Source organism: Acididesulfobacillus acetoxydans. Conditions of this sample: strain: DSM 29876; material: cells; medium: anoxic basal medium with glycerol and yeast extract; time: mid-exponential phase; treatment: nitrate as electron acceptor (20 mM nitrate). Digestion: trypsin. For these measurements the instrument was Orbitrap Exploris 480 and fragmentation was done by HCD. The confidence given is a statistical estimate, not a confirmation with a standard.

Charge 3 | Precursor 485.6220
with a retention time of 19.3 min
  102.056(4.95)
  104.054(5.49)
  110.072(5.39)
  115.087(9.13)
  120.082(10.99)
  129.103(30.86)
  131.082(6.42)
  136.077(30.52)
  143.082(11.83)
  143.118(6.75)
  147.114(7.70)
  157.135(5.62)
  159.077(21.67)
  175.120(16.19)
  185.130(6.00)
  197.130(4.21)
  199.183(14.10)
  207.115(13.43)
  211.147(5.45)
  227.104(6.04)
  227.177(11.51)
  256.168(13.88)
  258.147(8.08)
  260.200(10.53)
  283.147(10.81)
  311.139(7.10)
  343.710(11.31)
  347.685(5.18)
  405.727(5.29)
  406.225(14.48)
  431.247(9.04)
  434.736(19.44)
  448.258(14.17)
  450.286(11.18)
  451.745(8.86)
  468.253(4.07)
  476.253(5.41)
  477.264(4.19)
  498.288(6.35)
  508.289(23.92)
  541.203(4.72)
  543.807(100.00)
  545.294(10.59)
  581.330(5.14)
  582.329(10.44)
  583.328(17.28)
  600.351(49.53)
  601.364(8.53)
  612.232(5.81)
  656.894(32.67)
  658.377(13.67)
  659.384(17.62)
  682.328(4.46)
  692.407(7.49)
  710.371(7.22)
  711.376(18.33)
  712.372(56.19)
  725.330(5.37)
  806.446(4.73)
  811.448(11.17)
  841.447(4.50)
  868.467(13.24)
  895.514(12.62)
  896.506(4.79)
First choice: AALIALTDRGGAVAR (99%)
Modified residues: none | Calculated monoisotopic mass: 1453.8365 Da | Bonds covered: 8 of 14 | Protein match: Cobalamin biosynthesis protein CbiG (DEACI_2576, A0A8S0Y3B3) | Organism: Acididesulfobacillus acetoxydans
Fragment annotation:
  102.056(4.95) "?"
  104.054(5.49) "?"
  110.072(5.39) "?"
  115.087(9.13) "a2"
  120.082(10.99) "?"
  129.103(30.86) "?"
  131.082(6.42) "?"
  136.077(30.52) "?"
  143.082(11.83) "b2"
  143.118(6.75) "?"
  147.114(7.70) "?"
  157.135(5.62) "?"
  159.077(21.67) "?"
  175.120(16.19) "y1"
  185.130(6.00) "?"
  197.130(4.21) "?"
  199.183(14.10) "?"
  207.115(13.43) "?"
  211.147(5.45) "?"
  227.104(6.04) "?"
  227.177(11.51) "?"
  256.168(13.88) "b3"
  258.147(8.08) "?"
  260.200(10.53) "?"
  283.147(10.81) "?"
  311.139(7.10) "?"
  343.710(11.31) "y7²⁺"
  347.685(5.18) "?"
  405.727(5.29) "?"
  406.225(14.48) "?"
  431.247(9.04) "?"
  434.736(19.44) "?"
  448.258(14.17) "?"
  450.286(11.18) "?"
  451.745(8.86) "y9²⁺"
  468.253(4.07) "?"
  476.253(5.41) "?"
  477.264(4.19) "?"
  498.288(6.35) "?"
  508.289(23.92) "y10²⁺"
  541.203(4.72) "?"
  543.807(100.00) "y11²⁺"
  545.294(10.59) "?"
  581.330(5.14) "?"
  582.329(10.44) "?"
  583.328(17.28) "?"
  600.351(49.53) "y12²⁺"
  601.364(8.53) "?"
  612.232(5.81) "?"
  656.894(32.67) "y13²⁺"
  658.377(13.67) "?"
  659.384(17.62) "?"
  682.328(4.46) "?"
  692.407(7.49) "y14²⁺"
  710.371(7.22) "?"
  711.376(18.33) "?"
  712.372(56.19) "?"
  725.330(5.37) "?"
  806.446(4.73) "?"
  811.448(11.17) "?"
  841.447(4.50) "?"
  868.467(13.24) "?"
  895.514(12.62) "?"
  896.506(4.79) "?"